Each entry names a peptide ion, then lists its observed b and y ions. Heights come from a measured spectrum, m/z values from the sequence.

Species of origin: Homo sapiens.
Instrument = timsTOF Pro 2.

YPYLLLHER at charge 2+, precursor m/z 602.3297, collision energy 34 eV
780.47 , 999 y6
537.27 , 687 b4
667.39 , 486 y5
1040.59 , 344 y8
943.54 , 317 y7
424.19 , 307 b3
554.30 , 275 y4

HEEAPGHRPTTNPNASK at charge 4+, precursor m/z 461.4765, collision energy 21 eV
664.31 , 999 b12^2
688.86 , 570 y13^2
640.33 , 485 y12^2
457.71 , 481 b8^2
305.18 , 436 y3
516.28 , 393 y5
396.15 , 382 b3
607.29 , 372 b11^2
467.19 , 304 b4
630.32 , 292 y6
556.77 , 290 b10^2
724.37 , 200 y14^2
419.22 , 174 y4
731.37 , 122 y7

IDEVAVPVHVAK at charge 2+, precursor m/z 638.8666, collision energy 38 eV
650.40 , 999 y6
820.50 , 960 y8
358.16 , 695 b3
454.28 , 646 y4
229.12 , 489 b2
528.27 , 433 b5
749.47 , 419 y7
553.35 , 370 y5
457.23 , 346 b4
919.57 , 318 y9
627.33 , 300 b6
1163.64 , 224 y11

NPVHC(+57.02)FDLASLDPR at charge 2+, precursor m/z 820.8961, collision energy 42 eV
272.17 , 999 y2
755.33 , 825 b6
311.17 , 679 b3
448.23 , 600 b4
608.26 , 600 b5
658.35 , 600 y6
870.36 , 432 b7
983.44 , 415 b8
1054.48 , 320 b9
1193.56 , 236 y10
1369.62 , 168 b12